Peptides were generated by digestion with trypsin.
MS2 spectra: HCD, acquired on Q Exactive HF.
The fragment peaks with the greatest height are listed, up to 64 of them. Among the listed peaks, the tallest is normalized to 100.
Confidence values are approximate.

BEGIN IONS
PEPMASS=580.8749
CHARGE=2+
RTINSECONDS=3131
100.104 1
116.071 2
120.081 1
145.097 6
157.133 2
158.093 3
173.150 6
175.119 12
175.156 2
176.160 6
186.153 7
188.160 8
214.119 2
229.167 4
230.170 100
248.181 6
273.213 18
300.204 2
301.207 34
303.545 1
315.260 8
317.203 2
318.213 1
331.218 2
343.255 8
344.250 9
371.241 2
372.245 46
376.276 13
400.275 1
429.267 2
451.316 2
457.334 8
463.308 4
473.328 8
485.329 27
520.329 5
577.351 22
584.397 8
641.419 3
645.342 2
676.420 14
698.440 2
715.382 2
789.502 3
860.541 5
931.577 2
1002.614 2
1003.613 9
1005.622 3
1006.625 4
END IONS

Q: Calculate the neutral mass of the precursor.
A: That works out to 1159.735 Da: (m/z − 1.00728) × 2.

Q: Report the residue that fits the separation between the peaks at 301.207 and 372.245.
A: A residue mass of 71.037, that of alanine (A), matches the observed gap of 71.038.

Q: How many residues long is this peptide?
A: Its length is 8 residues.

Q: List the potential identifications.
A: [+229.1629]-AAIVGGSK[+229.1629]
ID confidence: 99%

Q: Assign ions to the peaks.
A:
mz,ion
376.276,y1
463.308,y2
520.329,y3
577.351,y4
676.420,y5
789.502,y6
860.541,y7
301.207,b1
372.245,b2
485.329,b3
584.397,b4
641.419,b5
698.440,b6
273.213,a1
344.250,a2
457.334,a3
214.119,int(VGG)
230.170,intact tag

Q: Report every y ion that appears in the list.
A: y1, y2, y3, y4, y5, y6 and y7.

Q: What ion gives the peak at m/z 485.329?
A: You are looking at b3 at m/z 485.329, which corresponds to the first 3 residues (AAI), charge 1+.

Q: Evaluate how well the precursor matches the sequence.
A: Theoretical m/z 580.8738; mass error +1.9 ppm.

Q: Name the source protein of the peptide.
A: Phosphoglycerate kinase (PGK_1, R1FZ52), residues 230 to 237.